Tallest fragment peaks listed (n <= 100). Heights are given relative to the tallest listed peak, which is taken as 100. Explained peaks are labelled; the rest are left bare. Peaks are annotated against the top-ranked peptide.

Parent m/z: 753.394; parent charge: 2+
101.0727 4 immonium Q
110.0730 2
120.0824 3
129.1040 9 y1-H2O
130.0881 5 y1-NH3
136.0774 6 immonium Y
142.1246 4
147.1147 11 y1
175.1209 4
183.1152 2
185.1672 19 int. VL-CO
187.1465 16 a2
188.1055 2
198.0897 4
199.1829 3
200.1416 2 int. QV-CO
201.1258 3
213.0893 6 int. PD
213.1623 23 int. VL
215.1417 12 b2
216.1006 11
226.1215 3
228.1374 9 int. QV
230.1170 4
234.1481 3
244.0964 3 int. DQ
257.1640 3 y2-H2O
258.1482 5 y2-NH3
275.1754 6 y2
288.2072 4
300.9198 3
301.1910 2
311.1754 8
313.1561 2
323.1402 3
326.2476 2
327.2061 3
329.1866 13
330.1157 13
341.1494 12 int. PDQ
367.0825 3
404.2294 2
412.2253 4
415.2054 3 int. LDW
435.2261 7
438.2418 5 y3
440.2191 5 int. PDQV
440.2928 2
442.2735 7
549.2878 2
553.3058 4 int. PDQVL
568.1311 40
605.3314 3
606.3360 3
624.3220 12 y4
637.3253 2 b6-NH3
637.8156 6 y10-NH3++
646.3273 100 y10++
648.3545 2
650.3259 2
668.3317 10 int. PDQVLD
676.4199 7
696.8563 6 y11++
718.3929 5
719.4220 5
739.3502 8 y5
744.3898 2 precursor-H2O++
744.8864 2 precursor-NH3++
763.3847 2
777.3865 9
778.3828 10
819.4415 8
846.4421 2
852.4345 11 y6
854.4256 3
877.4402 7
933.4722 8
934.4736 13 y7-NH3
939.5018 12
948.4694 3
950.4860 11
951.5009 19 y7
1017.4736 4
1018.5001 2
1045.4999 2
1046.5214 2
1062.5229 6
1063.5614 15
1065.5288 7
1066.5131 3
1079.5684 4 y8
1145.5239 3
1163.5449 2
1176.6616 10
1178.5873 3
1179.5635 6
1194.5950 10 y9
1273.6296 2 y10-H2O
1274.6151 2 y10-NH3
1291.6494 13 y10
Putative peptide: LTPDQVLDWYQK - 0.99
Modified residues: none
Theoretical neutral mass: 1504.7562 Da
Cleavages seen: 11 of 11
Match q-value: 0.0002
Source protein: FIG009688: Thioredoxin (C122C_1497, A0A9Q3SU14)
Protein's organism: Leuconostoc gasicomitatum
Precursor neutral mass: 1504.773 Da
Stretches of unproven order: none
Probable second peptide in the scan: NTIIIMTSNLGATR [z=2] - y1 175.1209, b2 216.1006, b3 329.1866, y4 404.2294, b4 442.2735, y7 718.3929, y8 819.4415, y9 950.4860, y11 1176.6616

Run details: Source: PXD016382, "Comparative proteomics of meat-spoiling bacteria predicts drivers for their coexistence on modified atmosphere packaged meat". The sample: material: bacterial cells; medium: meat simulation medium; time: exponential growth phase. The peptides result from digestion with trypsin. Instrument used: Q Exactive HF-X. Fragmentation used: HCD.